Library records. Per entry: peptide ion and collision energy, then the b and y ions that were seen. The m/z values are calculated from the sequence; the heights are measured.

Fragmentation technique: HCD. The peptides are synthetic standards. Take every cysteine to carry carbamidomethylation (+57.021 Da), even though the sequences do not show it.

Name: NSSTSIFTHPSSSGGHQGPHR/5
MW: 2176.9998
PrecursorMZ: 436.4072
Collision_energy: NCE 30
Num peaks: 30
175.119 13 y(1)
202.082 5 b(2)
289.114 2 b(3)
312.178 2 y(2)
366.188 8 y(6)++
394.699 3 y(7)++
401.859 16 y(12)+++
409.231 8 y(3)
423.210 5 y(8)++
447.545 26 y(13)+++
466.252 26 y(4)
466.726 7 y(9)++
477.194 2 b(5)
481.228 10 y(14)+++
510.242 12 y(10)++
530.250 47 y(15)+++
553.758 21 y(11)++
567.945 10 y(16)+++
594.311 18 y(5)
596.956 8 y(17)+++
602.284 100 y(12)++
670.814 6 y(13)++
721.338 3 y(14)++
731.370 2 y(6)
794.872 4 y(15)++
845.413 2 y(8)
932.445 2 y(9)
1019.477 3 y(10)
1106.509 3 y(11)
1203.561 4 y(12)

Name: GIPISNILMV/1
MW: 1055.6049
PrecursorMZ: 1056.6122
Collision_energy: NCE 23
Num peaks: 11
268.166 2 b(3)
362.211 3 y(3)
381.250 3 b(4)
468.282 2 b(5)
582.325 14 b(6)
589.338 5 y(5)
676.370 8 y(6)
695.409 77 b(7)
808.493 68 b(8)
886.507 100 y(8)
939.533 72 b(9)

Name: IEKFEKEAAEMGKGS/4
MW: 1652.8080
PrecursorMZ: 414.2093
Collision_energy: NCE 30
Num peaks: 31
106.050 6 y(1)
163.071 6 y(2)
243.134 20 b(2)
259.150 1 b(6)+++
291.166 17 y(3)
325.843 1 b(8)+++
348.188 100 y(4)
349.522 2 b(9)+++
371.229 2 b(3)
392.536 1 b(10)+++
436.216 2 b(11)+++
452.742 3 b(7)++
471.234 3 y(13)+++
479.228 52 y(5)
488.261 9 b(8)++
504.245 4 y(10)++
514.249 3 y(14)+++
518.297 4 b(4)
523.779 8 b(9)++
568.766 1 y(11)++
588.301 4 b(10)++
608.271 8 y(6)
642.300 5 y(12)++
647.340 6 b(5)
679.308 3 y(7)
750.345 2 y(8)
775.435 1 b(6)
879.388 1 y(9)
904.477 1 b(7)
975.515 1 b(8)
1046.552 1 b(9)

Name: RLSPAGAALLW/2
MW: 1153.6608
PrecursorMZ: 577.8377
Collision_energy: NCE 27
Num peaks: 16
205.097 41 y(1)
318.181 30 y(2)
327.190 4 b(7)++
357.224 2 b(3)
362.709 29 b(8)++
419.251 23 b(9)++
431.265 1 y(3)
475.793 5 b(10)++
502.302 1 y(4)
525.314 1 b(5)
582.336 2 b(6)
653.373 10 b(7)
724.410 54 b(8)
798.451 1 y(8)
837.494 100 b(9)
950.578 75 b(10)

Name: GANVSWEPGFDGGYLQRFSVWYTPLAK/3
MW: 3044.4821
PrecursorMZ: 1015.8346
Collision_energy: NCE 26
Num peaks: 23
129.066 2 b(2)
147.113 2 y(1)
243.109 20 b(3)
342.177 10 b(4)
428.287 11 y(4)
429.209 8 b(5)
529.334 4 y(5)
615.289 5 b(6)
692.398 3 y(6)
744.331 12 b(7)
878.477 2 y(7)
914.991 2 y(15)++
943.502 17 y(16)++
1001.015 9 y(17)++
1064.578 2 y(9)
1074.549 2 y(18)++
1103.060 4 y(19)++
1151.586 100 y(20)++
1216.108 24 y(21)++
1309.147 17 y(22)++
1352.663 30 y(23)++
1402.198 3 y(24)++
1885.996 2 y(16)

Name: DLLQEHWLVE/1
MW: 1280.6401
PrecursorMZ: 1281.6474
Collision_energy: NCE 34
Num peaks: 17
148.060 1 y(1)
229.118 15 b(2)
247.129 4 y(2)
342.202 17 b(3)
360.213 1 y(3)
470.261 15 b(4)
546.292 3 y(4)
599.304 35 b(5)
683.351 25 y(5)
736.362 100 b(6)
812.394 3 y(6)
922.442 80 b(7)
940.452 2 y(7)
1035.526 54 b(8)
1053.536 2 y(8)
1134.594 22 b(9)
1166.620 2 y(9)

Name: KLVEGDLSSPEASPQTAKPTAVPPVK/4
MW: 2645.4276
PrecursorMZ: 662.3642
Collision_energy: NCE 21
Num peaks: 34
147.113 1 y(1)
321.676 1 b(6)++
341.255 1 b(3)
378.219 1 b(7)++
404.750 1 y(8)++
421.735 2 b(8)++
440.287 2 y(4)
445.266 4 y(13)+++
465.251 2 b(9)++
470.297 1 b(4)
474.277 1 y(14)+++
513.777 1 b(10)++
554.840 1 y(11)++
573.321 100 y(17)+++
578.298 3 b(11)++
602.332 14 y(18)+++
613.817 2 b(12)++
631.342 1 y(19)+++
642.346 4 b(6)
657.333 4 b(13)++
667.396 11 y(13)++
710.912 8 y(14)++
746.430 10 y(15)++
755.430 5 b(7)
802.423 1 y(24)+++
808.493 1 y(8)
810.951 6 y(16)++
842.462 8 b(8)
859.478 34 y(17)++
902.994 3 y(18)++
929.494 24 b(9)
946.510 1 y(19)++
1155.589 1 b(11)
1313.658 1 b(13)

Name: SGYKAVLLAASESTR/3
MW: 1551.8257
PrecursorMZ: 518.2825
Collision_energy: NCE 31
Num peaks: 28
145.061 1 b(2)
175.119 7 y(1)
276.167 4 y(2)
290.140 5 y(5)++
303.666 1 b(6)++
308.124 1 b(3)
325.659 3 y(6)++
360.208 7 b(7)++
361.177 2 y(7)++
363.199 31 y(3)
416.750 12 b(8)++
417.719 1 y(8)++
436.219 2 b(4)
452.269 9 b(9)++
487.787 1 b(10)++
492.241 32 y(4)
507.256 8 b(5)
531.303 1 b(11)++
579.273 100 y(5)
606.325 31 b(6)
623.362 1 y(12)++
650.310 85 y(6)
719.409 92 b(7)
721.348 66 y(7)
832.493 42 b(8)
834.432 9 y(8)
903.530 14 b(9)
974.567 1 b(10)

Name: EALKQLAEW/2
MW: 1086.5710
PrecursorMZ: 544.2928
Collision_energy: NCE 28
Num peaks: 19
201.087 19 b(2)
205.097 100 y(1)
314.171 4 b(3)
334.140 11 y(2)
342.208 1 b(6)++
377.727 2 b(7)++
387.711 1 y(6)++
405.177 4 y(3)
444.253 1 y(7)++
479.771 1 y(8)++
518.261 1 y(4)
570.325 14 b(5)
646.320 1 y(5)
683.409 10 b(6)
754.446 11 b(7)
774.414 6 y(6)
883.488 17 b(8)
887.499 5 y(7)
958.536 1 y(8)

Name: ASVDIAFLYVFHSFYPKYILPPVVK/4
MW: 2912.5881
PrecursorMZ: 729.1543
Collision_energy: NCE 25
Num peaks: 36
147.113 5 y(1)
159.076 36 b(2)
173.128 2 y(3)++
246.181 5 y(2)
258.145 5 b(3)
270.181 2 y(5)++
373.172 35 b(4)
464.797 2 y(8)++
486.256 17 b(5)
539.355 14 y(5)
557.293 5 b(6)
563.324 2 y(14)+++
577.371 13 y(10)++
612.347 2 y(15)+++
645.369 7 y(16)+++
652.439 6 y(6)
658.902 4 y(11)++
699.724 16 y(17)+++
732.437 2 y(12)++
737.419 18 y(18)+++
765.523 6 y(7)
775.953 7 y(13)++
786.441 49 y(19)+++
810.120 100 y(20)+++
844.482 11 y(14)++
847.815 42 y(21)+++
886.157 100 y(22)+++
918.016 20 y(15)++
919.180 38 y(23)+++
923.168 3 b(24)+++
948.191 12 y(24)+++
967.551 13 y(16)++
1049.082 25 y(17)++
1105.624 10 y(18)++
1179.158 8 y(19)++
1214.677 6 y(20)++

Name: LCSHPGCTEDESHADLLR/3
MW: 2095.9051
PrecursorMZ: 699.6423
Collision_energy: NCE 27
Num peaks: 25
175.119 4 y(1)
274.122 2 b(2)
362.709 11 y(6)++
401.287 7 y(3)
406.225 12 y(7)++
470.746 6 y(8)++
498.213 17 b(4)
516.314 6 y(4)
528.259 7 y(9)++
587.351 17 y(5)
724.410 8 y(6)
751.831 6 y(13)++
791.306 6 b(14)++
800.357 100 y(14)++
811.442 3 y(7)
848.820 9 b(15)++
868.886 8 y(15)++
905.362 3 b(16)++
912.402 21 y(16)++
940.485 3 y(8)
961.904 4 b(17)++
1055.512 3 y(9)
1157.435 3 b(10)
1286.478 7 b(11)
1373.510 3 b(12)